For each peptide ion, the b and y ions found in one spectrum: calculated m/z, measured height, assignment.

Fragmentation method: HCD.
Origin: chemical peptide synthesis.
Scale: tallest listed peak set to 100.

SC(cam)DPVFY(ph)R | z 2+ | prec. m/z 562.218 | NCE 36
175.1190 11 y1
248.0699 14 b2
363.0969 8 b3
381.1727 6 y5++
418.1486 7 y2
565.2170 26 y3
664.2855 14 y4
761.3382 100 y5
876.3652 11 y6

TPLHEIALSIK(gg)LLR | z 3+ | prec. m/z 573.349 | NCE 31
175.1190 28 y1
199.1077 5 b2
288.2030 27 y2
322.2161 14 y4++
346.1923 6 b6++
378.7581 27 y5++
381.7109 14 b7++
401.2871 46 y3
422.2742 20 y6++
438.2529 4 b8++
449.2507 5 b4
478.8162 9 y7++
481.7689 6 b9++
578.2933 13 b5
643.4250 100 y4
659.3799 7 b11++
691.3774 22 b6
703.9276 11 y11++
715.9219 4 b12++
756.5090 35 y5
760.4696 4 y12++
762.4145 63 b7
808.9960 4 y13++
843.5411 65 y6
875.4985 30 b8
956.6251 14 y7
962.5306 23 b9
1027.6622 5 y8
1075.6146 4 b10

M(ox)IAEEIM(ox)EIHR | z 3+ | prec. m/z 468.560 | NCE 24
175.1190 16 y1
261.1267 12 b2
312.1779 9 y2
332.1638 4 b3
351.1736 14 y5++
407.7156 10 y6++
425.2619 5 y3
472.2369 8 y7++
536.7582 13 y8++
554.3045 16 y4
572.2768 100 y9++
590.2490 6 b5
628.8188 17 y10++
701.3399 12 y5
703.3331 5 b6
814.4240 2 y6
943.4666 2 y7

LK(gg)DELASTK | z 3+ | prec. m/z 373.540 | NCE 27
147.1128 41 y1
203.6185 6 y4++
236.1317 4 b3++
248.1605 30 y2
260.1605 3 y5++
335.1925 65 y3
356.2292 9 b2
406.2296 100 y4
471.2562 9 b3
503.2642 10 y8++
519.3137 26 y5
600.2988 41 b4
648.3563 7 y6
713.3828 14 b5
763.3832 20 y7

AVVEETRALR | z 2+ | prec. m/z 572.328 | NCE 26
171.1128 44 b2
175.1190 100 y1
270.1812 17 b3
288.2030 4 y2
308.6981 53 y5++
359.2401 14 y3
373.2194 44 y6++
399.2238 4 b4
437.7407 5 y7++
487.2749 33 y8++
528.2664 15 b5
616.3889 16 y5
745.4315 5 y6
785.4152 21 b7
856.4523 7 b8
874.4741 14 y7
969.5364 83 b9

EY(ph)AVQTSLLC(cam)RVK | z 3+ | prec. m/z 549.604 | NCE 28
147.1128 17 y1
281.6601 5 y4++
338.2021 26 y5++
373.0795 4 b2
394.7442 18 y6++
402.2823 4 y3
438.2602 31 y7++
444.1166 3 b3
488.7841 80 y8++
543.1851 12 b4
552.8134 97 y9++
562.3130 69 y4
602.3475 41 y10++
637.8661 53 y11++
671.2437 3 b5
675.3970 100 y5
759.3809 17 y12++
788.4811 47 y6
875.5131 34 y7
976.5608 22 y8

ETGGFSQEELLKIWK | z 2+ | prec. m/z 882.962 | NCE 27
147.1128 26 y1
231.0975 7 b2
333.1921 100 y2
345.1405 10 b4
446.2762 47 y3
492.2089 17 b5
574.3712 47 y4
579.2409 4 b6
593.8452 2 y9++
637.3611 17 y10++
660.3275 3 b12++
687.4552 24 y5
707.2995 8 b7
710.8954 18 y11++
716.8696 6 b13++
739.4061 19 y12++
767.9169 92 y13++
800.5392 21 y6
809.9092 9 b14++
818.4407 33 y14++
836.3421 6 b8
929.5818 27 y7
965.3847 8 b9
1058.6245 40 y8
1078.4688 13 b10
1186.6830 25 y9
1191.5529 15 b11
1273.7151 57 y10
1319.6478 7 b12
1420.7834 7 y11
1432.7318 30 b13
1477.8049 2 y12
1534.8264 6 y13
1618.8112 6 b14

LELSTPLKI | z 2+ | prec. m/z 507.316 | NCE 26
132.1019 27 y1
243.1339 83 b2
260.1969 10 y2
356.2180 8 b3
386.2524 2 y7++
441.7684 1 b8++
443.2500 3 b4
450.7737 1 y8++
470.3337 21 y4
544.2977 1 b5
571.3813 12 y5
658.4134 32 y6
754.4345 1 b7
771.4974 100 y7
882.5295 6 b8
900.5400 23 y8

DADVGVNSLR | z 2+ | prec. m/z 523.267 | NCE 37
175.1190 14 y1
187.0713 41 b2
288.2030 2 y2
302.0983 48 b3
375.2350 4 y3
458.1881 2 b5
489.2780 17 y4
588.3464 12 y5
645.3679 100 y6
744.4363 24 y7
859.4632 17 y8